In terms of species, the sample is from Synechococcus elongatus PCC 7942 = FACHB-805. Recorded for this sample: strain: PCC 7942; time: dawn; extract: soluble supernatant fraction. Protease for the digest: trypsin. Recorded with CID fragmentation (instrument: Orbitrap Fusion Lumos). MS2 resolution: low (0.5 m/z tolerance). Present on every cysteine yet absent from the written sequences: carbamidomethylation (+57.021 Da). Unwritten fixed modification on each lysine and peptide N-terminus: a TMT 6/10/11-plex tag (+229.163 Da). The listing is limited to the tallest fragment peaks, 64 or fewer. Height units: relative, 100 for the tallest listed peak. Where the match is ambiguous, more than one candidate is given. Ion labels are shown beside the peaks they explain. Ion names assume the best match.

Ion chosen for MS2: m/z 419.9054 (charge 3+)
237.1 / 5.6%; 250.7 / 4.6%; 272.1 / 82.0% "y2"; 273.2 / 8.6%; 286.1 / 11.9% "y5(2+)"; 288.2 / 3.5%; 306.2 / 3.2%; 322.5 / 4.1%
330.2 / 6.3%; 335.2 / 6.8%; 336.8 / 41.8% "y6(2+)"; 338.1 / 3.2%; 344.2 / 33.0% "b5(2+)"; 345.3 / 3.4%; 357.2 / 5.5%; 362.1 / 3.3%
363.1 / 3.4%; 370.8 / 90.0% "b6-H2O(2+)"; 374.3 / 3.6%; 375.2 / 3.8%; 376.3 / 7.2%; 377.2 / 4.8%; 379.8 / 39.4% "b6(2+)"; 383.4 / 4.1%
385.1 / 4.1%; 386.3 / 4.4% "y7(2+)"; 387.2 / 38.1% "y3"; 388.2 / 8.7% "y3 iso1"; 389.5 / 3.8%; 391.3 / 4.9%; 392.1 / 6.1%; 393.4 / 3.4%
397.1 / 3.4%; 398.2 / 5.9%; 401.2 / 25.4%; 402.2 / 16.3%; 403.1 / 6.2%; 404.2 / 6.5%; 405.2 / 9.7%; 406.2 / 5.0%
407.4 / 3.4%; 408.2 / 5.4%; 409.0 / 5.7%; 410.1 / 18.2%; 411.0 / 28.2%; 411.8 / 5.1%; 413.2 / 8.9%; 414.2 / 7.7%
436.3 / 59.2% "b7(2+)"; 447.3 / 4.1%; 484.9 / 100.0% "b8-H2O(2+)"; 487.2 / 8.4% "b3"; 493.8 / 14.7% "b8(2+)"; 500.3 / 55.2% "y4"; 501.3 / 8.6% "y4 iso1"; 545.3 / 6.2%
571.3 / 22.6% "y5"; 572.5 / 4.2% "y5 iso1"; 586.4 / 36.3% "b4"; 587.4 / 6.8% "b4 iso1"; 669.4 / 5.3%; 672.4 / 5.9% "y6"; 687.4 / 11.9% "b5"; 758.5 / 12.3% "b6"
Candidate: EAGVTALDPR
Certainty: 99%
Modifications: only the fixed ones; Molecular formula: C51[13C]4H93N14[15N]O18; Explained intensity: 71%; Bond coverage: 6 of 9; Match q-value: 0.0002; Observed mass: 1256.694 Da